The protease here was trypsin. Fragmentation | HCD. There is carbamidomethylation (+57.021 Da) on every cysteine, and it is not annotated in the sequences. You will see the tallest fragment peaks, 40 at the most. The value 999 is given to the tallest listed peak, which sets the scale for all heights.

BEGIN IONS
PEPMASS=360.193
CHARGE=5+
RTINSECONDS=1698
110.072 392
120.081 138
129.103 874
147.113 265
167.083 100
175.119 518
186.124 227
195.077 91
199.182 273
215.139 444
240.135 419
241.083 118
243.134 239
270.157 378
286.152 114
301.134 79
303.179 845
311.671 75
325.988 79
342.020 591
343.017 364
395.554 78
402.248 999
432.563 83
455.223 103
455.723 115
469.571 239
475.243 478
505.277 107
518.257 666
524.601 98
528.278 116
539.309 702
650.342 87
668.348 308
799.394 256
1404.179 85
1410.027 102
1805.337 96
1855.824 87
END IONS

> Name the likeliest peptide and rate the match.
LLEEEKKQMEHVQR - secure

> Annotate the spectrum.
110.072 immonium H, 175.119 y1, 199.182 a2, 215.139 internal LE-CO, 243.134 internal LE, 270.157 y4++, 286.152 y2-NH3, 303.179 y2, 402.248 y3, 455.223 y7-H2O++, 455.723 y7-H2O++ iso1, 528.278 y8++, 539.309 y4, 650.342 y5-H2O, 668.348 y5, 799.394 y6